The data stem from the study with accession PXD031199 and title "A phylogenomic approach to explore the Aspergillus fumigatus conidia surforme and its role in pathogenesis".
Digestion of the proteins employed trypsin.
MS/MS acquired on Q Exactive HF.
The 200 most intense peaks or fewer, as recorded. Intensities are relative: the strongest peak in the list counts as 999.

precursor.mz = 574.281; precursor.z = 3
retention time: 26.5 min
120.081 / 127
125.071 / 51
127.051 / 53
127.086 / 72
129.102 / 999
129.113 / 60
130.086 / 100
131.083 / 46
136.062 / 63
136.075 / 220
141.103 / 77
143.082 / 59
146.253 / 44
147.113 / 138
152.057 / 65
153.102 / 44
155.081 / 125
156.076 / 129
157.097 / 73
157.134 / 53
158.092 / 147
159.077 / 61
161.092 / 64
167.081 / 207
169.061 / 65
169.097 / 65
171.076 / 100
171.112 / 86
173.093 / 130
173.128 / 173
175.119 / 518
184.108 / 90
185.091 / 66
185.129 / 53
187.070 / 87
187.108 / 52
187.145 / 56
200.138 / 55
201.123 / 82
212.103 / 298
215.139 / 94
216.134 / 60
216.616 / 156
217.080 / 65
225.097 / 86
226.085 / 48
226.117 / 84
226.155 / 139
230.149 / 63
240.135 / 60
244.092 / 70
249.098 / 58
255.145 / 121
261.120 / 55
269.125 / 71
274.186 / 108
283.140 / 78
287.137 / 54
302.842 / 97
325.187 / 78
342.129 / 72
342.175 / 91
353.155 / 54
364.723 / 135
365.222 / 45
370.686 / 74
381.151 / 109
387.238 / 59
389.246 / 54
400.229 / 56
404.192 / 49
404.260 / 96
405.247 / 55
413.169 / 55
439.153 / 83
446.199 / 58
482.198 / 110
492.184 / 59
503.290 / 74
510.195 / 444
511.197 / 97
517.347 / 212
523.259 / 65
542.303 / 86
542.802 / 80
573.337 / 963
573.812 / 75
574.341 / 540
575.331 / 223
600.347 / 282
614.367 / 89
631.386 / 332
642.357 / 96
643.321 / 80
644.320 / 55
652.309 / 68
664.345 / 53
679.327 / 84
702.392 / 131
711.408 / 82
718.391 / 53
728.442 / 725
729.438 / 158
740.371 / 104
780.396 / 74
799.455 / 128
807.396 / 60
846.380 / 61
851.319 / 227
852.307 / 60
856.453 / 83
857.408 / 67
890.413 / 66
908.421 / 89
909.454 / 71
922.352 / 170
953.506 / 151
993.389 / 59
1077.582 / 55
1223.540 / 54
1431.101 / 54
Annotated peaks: 129.102 -> y1-H2O+, 129.113 -> imm R, 130.086 -> y1-NH3+, 147.113 -> y1+, 226.085 -> b3-H2O+, 240.135 -> int. AAP, 244.092 -> b3+, 283.140 -> int. APN, 325.187 -> int. PNI, 342.129 -> int. PED, 353.155 -> a4+, 364.723 -> y6++, 365.222 -> y6++ iso1, 381.151 -> b4+, 387.238 -> y3-NH3+, 404.260 -> y3+, 413.169 -> int. PEDA, 439.153 -> int. GDHE, 482.198 -> a5+, 492.184 -> b5-H2O+, 510.195 -> b5+, 511.197 -> b5+ iso1, 517.347 -> y4+, 614.367 -> y5-NH3+, 631.386 -> y5+, 711.408 -> y6-NH3+, 728.442 -> y6+, 851.319 -> b8+, 922.352 -> b9+, 993.389 -> b10+
Suggested sequence: AGDHEPEDAAPNITRK
Match confidence: very high
Mods: none
Molecular formula: C71H113N23O27
Calculated monoisotopic mass: 1719.8176 Da
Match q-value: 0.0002
Precursor neutral mass: 1719.821 Da
Stretches of unproven order: A1-D3, P6-D8, T14-R15